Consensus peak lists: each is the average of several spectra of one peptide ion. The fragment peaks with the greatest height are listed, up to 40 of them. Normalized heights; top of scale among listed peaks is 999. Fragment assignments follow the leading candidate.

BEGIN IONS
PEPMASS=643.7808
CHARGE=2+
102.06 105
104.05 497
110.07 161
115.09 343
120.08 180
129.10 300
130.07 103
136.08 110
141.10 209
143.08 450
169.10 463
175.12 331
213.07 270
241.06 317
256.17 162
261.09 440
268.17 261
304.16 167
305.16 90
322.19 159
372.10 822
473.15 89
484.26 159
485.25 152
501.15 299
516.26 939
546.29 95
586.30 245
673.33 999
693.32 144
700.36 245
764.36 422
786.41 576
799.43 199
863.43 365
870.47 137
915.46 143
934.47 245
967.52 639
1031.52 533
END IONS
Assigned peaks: 175.12 = y1+, 322.19 = y2+, 485.25 = y3+, 586.30 = y4+, 673.33 = y5+, 786.41 = y6+, 915.46 = y7+, 241.06 = b2+, 372.10 = b3+, 501.15 = b4+, 305.16 = y2-NH3+, 213.07 = a2+, 473.15 = a4+, 261.09 = internal-ME, 102.06 = Imm-E, 104.05 = Imm-M, 120.08 = Imm-F, 136.08 = Imm-Y
Hits:
#1 C(+39.99)PMELSTYFR | 99%
Modifications: cyclised carbamidomethylation on C1
Calculated monoisotopic mass: 1285.5471 Da
Explained intensity: 46%
Protein match: Iron-sulfur cluster assembly protein SufB (sufB, P77522)
Taxon: Escherichia coli

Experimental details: The analysed material came from Escherichia coli. Method used for fragmentation: HCD.